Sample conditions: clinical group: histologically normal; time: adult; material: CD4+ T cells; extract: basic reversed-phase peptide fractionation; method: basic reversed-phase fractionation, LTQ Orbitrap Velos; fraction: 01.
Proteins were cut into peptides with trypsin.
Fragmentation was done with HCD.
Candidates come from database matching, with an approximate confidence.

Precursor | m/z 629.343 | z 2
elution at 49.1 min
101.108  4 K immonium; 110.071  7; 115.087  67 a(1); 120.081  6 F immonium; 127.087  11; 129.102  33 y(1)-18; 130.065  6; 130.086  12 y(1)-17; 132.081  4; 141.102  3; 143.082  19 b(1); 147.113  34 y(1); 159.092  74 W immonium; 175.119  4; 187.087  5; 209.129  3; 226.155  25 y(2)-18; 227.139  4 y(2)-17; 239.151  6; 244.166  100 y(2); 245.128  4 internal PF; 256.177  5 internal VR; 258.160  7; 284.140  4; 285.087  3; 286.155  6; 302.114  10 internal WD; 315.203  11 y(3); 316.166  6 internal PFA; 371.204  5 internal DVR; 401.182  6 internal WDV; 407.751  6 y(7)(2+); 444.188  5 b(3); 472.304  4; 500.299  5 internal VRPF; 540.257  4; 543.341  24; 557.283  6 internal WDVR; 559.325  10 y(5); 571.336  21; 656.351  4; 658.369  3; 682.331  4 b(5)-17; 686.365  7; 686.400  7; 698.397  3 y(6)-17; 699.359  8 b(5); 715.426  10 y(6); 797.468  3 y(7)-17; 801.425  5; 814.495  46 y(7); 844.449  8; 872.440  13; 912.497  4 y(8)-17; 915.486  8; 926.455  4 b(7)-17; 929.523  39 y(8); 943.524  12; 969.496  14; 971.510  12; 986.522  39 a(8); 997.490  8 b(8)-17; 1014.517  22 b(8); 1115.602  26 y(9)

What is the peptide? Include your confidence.
(carb)-VWDVRPFAPK
Confidence: 0.99

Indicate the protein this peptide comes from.
U5 small nuclear ribonucleoprotein 40 kDa protein (SNRNP40, Q96DI7), residues 261 to 270.

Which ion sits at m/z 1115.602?
The ion y(9) accounts for m/z 1115.602: the last 9 residues (WDVRPFAPK), charge 1+.

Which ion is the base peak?
The ion y(2) gives the peak at m/z 244.166; it corresponds to the last 2 residues (PK), charge 1+.

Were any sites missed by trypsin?
None.